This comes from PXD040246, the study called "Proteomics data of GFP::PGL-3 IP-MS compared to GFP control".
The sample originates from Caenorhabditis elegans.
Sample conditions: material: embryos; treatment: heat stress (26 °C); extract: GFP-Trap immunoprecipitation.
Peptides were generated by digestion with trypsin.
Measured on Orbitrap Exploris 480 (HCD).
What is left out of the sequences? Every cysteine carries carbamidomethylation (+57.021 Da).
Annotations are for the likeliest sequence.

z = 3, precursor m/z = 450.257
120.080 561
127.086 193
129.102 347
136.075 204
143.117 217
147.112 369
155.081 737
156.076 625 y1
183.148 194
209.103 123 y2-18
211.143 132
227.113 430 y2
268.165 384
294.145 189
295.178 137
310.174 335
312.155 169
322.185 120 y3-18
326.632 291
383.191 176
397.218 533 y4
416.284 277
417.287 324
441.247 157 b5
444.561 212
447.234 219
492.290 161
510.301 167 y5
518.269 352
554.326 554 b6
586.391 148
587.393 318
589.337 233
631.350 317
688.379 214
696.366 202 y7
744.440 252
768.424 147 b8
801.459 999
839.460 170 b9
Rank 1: SKGPALVDAIGIAH (0.99)
Mods: none
Share of listed intensity explained: 27%
Source protein: Probable S-adenosylmethionine synthase 5 (sams-5, Q27522)
Position in protein: 391-404
Organism: Caenorhabditis elegans
Observed mass: 1347.749 Da
Order not fixed by the main ion series: S1-A5, G11-I12